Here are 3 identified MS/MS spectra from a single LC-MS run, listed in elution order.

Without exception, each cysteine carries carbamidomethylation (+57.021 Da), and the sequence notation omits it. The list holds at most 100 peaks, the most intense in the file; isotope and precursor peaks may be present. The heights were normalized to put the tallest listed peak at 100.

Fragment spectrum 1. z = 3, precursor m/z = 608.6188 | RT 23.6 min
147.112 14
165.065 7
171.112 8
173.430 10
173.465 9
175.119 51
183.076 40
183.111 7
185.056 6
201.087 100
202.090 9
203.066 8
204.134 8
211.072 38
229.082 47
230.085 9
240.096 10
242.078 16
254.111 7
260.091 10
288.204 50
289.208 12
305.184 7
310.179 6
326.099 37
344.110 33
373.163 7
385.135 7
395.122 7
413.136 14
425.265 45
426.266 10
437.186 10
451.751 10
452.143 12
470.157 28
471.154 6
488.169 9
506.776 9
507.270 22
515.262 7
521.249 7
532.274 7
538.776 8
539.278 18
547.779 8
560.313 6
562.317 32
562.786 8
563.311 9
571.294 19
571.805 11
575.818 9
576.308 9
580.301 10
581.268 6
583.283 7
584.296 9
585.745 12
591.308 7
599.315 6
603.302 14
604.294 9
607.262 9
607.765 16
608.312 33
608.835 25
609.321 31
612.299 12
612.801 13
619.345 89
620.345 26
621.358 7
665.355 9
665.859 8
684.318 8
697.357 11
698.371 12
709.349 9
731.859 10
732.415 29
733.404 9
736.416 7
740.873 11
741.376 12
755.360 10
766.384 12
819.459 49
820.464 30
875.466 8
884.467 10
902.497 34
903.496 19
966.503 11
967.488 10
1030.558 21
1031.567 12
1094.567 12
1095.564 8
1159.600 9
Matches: {"[Delta:H(2)C(2)]-DSDSGLEQM[Oxidation]SIGHHIR": 0.90}
Modified residues: an acetaldehyde adduct on the N-terminus and oxidation on M9
Residues the ladder does not order: D1-S2
Interpreted peaks: int. GL 171.112 | y1 175.119 | int. SD-H2O 185.056 | a2 201.087 | a2+i 202.090 | int. SD 203.066 | b2-H2O 211.072 | b2 229.082 | b2+i 230.085 | y2 288.204 | y2+i 289.208 | y5(2+) 310.179 | b3-H2O 326.099 | b3 344.110 | b4-H2O 413.136 | y3 425.265 | y3+i 426.266 | b5-H2O 470.157 | b5 488.169 | y9-H2O(2+) 538.776 | y9-NH3(2+) 539.278 | y9(2+) 547.779 | y4 562.317 | y10-CH4SO(2+) 580.301 | y10-H2O(2+) 603.302 | y10(2+) 612.299 | y10(2+)+i 612.801 | y5 619.345 | y5+i 620.345 | y12-CH4SO(2+) 665.355 | y12-CH4SO(2+)+i 665.859 | y12(2+) 697.357 | y13-H2O(2+) 731.859 | y6 732.415 | y13(2+) 740.873 | y13(2+)+i 741.376 | y7 819.459 | y7+i 820.464 | y8-CH4SO 902.497 | y8-CH4SO+i 903.496 | y8 966.503 | y9-CH4SO 1030.558 | y9-CH4SO+i 1031.567 | y9 1094.567 | y9+i 1095.564 | y10-CH4SO 1159.600

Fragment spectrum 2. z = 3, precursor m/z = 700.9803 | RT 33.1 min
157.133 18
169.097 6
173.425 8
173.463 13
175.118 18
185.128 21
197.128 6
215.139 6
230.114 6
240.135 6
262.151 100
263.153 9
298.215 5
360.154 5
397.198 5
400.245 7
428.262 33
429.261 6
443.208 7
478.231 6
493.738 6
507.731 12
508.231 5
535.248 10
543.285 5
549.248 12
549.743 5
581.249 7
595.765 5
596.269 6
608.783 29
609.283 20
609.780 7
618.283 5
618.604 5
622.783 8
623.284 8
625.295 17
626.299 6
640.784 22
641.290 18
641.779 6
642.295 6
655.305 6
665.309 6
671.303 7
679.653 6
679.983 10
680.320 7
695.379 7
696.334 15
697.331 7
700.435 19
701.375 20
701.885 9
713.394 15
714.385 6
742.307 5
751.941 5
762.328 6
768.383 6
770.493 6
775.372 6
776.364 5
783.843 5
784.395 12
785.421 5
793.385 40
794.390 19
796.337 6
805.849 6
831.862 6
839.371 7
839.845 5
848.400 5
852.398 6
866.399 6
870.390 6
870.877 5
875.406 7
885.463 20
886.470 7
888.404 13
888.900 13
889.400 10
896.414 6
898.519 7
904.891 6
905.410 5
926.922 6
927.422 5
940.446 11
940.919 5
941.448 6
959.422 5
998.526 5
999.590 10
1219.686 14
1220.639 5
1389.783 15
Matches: {"LALEKYEEM[Oxidation]FPAFTDSR + a calcium ion in place of two protons (+37.947 Da) (site open)": 0.90}
Interpreted peaks: a2 157.133 | y1 175.118 | b2 185.128 | y2 262.151 | y2+i 263.153 | b3 298.215 | y3-NH3 360.154 | y7(2+) 397.198 | b7(2+) 443.208 | y4 478.231 | b8(2+) 507.731 | b8(2+)+i 508.231 | y9-H2O(2+) 535.248 | b9(2+) 581.249 | y10(2+) 608.783 | y10(2+)+i 609.283 | y10(2+)+2i 609.780 | y5 625.295 | y5+i 626.299 | prec-CH4SO(3+) 679.653 | prec-CH4SO(3+)+i 679.983 | prec-CH4SO(3+)+2i 680.320 | y6 696.334 | y6+i 697.331 | y7-H2O 775.372 | y7-NH3 776.364 | y7 793.385 | y7+i 794.390 | y8 940.446 | y8+i 941.448

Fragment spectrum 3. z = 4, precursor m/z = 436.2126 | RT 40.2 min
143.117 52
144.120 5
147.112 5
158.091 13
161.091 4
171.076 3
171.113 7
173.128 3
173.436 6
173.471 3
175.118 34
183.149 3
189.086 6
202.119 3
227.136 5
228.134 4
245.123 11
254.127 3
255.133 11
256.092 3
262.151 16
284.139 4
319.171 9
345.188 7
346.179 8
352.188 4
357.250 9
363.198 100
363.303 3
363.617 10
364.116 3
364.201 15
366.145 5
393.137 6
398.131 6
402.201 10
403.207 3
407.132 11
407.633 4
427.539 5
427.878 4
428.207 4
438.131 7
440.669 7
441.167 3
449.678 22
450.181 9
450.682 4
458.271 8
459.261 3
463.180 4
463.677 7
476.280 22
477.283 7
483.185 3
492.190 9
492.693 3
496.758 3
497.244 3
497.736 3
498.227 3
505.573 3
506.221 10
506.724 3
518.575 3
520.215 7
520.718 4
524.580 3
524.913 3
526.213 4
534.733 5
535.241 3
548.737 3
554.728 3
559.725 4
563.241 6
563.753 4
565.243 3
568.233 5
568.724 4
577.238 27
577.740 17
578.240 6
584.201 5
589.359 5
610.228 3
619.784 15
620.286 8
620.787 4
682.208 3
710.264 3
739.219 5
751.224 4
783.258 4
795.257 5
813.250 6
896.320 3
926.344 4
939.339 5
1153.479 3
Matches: {"GLGTDEDSILNLLTSR, carrying a calcium ion in place of two protons (+37.947 Da) at an undetermined site": 0.90}
Interpreted peaks: a2 143.117 | a2+i 144.120 | y1-NH3 158.091 | int. TS-CO 161.091 | int. TS-H2O 171.076 | b2 171.113 | y1 175.118 | int. TS 189.086 | b3 228.134 | y2-NH3 245.123 | y2 262.151 | y3-H2O 345.188 | y3 363.198 | y4-H2O 458.271 | y4-NH3 459.261 | y4 476.280 | y4+i 477.283 | y5 589.359 | b8-H2O 795.257 | b8 813.250 | b9 926.344 | b11 1153.479

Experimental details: The biological material was derived from Mus musculus. Sample conditions: material: cerebral cortex; treatment: naive (no nerve injury); fraction: 5. Protein cleavage by trypsin. MS2 spectra: HCD, acquired on Orbitrap Fusion.